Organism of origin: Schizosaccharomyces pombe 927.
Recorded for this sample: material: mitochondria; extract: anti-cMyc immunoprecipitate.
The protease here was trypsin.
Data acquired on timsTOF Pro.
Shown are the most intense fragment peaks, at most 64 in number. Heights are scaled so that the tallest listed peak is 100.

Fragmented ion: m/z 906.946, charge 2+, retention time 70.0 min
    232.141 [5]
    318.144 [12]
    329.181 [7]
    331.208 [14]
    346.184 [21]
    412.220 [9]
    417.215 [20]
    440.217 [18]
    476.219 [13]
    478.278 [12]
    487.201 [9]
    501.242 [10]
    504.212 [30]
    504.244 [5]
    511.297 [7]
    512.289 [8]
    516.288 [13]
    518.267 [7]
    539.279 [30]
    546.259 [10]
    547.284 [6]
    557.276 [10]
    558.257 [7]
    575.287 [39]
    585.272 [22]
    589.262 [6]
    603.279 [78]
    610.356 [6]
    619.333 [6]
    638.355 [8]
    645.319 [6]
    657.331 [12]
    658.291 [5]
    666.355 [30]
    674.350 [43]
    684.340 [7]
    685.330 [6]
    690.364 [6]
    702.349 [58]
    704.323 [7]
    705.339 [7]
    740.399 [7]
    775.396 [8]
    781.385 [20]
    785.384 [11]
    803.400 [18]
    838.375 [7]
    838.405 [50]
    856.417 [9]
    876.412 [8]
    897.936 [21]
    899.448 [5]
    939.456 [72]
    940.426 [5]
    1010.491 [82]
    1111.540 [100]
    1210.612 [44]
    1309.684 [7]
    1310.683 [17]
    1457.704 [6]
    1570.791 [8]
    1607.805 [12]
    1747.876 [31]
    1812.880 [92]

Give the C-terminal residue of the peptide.
R, that is, arginine.

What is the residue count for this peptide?
18 amino acid residues.

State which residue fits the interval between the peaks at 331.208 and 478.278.
The two peaks differ by 147.070; this matches phenylalanine (F), residue mass 147.068.

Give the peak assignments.
232.14 is y(2), 331.21 is y(3), 417.22 is int(GLM(ox)V), 440.22 is b(5)-CH4SO, 476.22 is a(5), 478.28 is y(4), 504.21 is b(5), 539.28 is b(6)-CH4SO, 575.29 is a(6), 585.27 is b(6)-H2O, 603.28 is b(6), 638.36 is b(7)-CH4SO, 666.36 is y(6), 674.35 is a(7), 684.34 is b(7)-H2O, 702.35 is b(7), 781.39 is y(7), 785.38 is b(8)-H2O, 803.40 is b(8), 838.41 is y(8), 856.42 is b(9)-H2O, 897.94 is precursor-H2O^2, 939.46 is y(9), 1010.49 is y(10), 1111.54 is y(11), 1210.61 is y(12), 1309.68 is y(13), 1812.88 is precursor

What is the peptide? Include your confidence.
{"GEGLM(ox)VVTATGDSTFVGR": 0.99}

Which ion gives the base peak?
m/z 1111.540 is y(11): the last 11 residues (TATGDSTFVGR), charge 1+.